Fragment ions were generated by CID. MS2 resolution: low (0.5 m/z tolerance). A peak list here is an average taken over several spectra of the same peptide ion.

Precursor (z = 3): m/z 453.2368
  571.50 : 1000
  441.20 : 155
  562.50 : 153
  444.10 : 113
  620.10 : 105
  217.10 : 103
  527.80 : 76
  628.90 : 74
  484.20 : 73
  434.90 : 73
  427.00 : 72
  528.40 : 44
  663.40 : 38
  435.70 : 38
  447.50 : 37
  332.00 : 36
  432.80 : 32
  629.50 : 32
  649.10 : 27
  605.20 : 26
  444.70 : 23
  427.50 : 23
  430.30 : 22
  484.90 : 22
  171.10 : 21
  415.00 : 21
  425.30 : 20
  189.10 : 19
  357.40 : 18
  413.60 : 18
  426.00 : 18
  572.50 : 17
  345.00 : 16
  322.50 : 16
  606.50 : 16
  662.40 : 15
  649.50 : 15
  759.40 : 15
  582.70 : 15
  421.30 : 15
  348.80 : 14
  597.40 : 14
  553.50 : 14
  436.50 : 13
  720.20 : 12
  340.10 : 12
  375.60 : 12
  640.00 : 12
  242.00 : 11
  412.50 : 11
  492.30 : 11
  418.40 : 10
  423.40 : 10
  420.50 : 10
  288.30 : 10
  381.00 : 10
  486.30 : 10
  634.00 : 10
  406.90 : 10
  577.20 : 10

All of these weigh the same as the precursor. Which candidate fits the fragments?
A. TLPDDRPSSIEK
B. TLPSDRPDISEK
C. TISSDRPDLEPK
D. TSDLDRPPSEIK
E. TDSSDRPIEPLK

Choice E, TDSSDRPIEPLK. Per candidate, the matched b and y ions number 5 for A, 4 for B, 8 for C, 7 for D and 14 for E.

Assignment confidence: 99%
Assigned peaks: 217.10 b2, 427.00 y7++, 484.20 y8++, 527.80 y9++, 562.50 y10-H2O++, 571.50 y10++, 620.10 y11-H2O++, 628.90 y11++